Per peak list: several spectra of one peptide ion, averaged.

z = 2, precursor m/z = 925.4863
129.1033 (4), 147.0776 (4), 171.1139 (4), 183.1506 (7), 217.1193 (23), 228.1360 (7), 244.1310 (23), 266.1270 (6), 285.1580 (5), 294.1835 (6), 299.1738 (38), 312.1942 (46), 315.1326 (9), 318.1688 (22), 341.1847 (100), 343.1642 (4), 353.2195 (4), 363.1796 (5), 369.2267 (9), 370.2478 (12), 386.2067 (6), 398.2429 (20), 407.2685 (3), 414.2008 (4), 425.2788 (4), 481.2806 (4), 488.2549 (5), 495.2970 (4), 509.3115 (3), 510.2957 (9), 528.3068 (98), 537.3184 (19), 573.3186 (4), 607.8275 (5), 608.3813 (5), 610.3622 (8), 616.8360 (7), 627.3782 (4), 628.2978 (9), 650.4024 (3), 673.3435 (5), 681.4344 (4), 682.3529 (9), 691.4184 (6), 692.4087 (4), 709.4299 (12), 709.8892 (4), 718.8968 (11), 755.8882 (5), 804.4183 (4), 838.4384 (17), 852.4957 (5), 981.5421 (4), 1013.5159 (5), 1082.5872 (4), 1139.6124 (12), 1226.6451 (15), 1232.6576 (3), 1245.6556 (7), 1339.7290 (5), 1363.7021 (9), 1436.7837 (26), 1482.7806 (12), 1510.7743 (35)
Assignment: VAGDAPLSGTETTLPAPPR
Certainty: 99%
Mods: none | Molecular formula: C80H132N22O28 | Theoretical neutral mass: 1848.9581 Da | Bonds covered: 13 of 18 | Order not fixed by the main ion series: V1-A2, P15-A16, P17-R19
Assignments:
- 369.2267: y3
- 537.3184: y5
- 650.4024: y6
- 852.4957: y8
- 981.5421: y9
- 1082.5872: y10
- 1139.6124: y11
- 1226.6451: y12
- 1339.7290: y13
- 1436.7837: y14
- 718.8968: y14^2
- 171.1139: b2
- 228.1360: b3
- 343.1642: b4
- 414.2008: b5
- 709.8892: y14-H2O^2
- 386.2067: a5

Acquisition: Source organism: Escherichia coli. Fragmentation mode: HCD.